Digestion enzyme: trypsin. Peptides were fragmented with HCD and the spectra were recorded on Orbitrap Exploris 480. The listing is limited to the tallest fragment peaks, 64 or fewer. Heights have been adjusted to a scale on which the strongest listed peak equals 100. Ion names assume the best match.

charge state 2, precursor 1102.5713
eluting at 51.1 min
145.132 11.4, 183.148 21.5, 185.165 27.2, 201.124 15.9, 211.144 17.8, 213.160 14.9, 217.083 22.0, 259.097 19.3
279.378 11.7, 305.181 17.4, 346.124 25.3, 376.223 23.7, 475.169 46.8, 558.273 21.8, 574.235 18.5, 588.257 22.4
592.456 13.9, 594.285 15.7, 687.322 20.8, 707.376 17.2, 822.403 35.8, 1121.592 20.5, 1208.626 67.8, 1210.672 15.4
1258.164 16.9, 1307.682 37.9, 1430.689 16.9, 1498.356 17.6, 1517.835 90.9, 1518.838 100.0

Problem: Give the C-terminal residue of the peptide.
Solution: Residue: lysine (K).

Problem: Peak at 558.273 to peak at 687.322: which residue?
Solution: Spacing 129.049 -> glutamate (E), residue mass 129.043.

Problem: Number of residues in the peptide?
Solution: 21 amino acid residues.

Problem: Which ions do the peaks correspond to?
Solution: 305.181 (y3) | 376.223 (y4) | 594.285 (y6) | 707.376 (y7) | 822.403 (y8) | 1121.592 (y11) | 1208.626 (y12) | 1307.682 (y13) | 1517.835 (y15) | 213.160 (b2) | 558.273 (b5) | 687.322 (b6) | 185.165 (a2) | 183.148 (int(PI-CO)) | 201.124 (int(SL)) | 211.144 (int(PI)) | 217.083 (int(SE)) | 346.124 (int(SEE)) | 475.169 (int(SEEE)) | 1518.838 (y15 13C)

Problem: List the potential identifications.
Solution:
#1 IVSEEEPIVSSLVDLSMAASK (prob. 0.99)

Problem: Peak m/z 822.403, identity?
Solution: m/z 822.403 is identified as y8, representing the last 8 residues (DLSMAASK), charge 1+.

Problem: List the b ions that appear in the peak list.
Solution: b2, b5 and b6.

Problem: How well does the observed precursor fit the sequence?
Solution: Error -0.6 ppm vs. calculated m/z 1102.5720.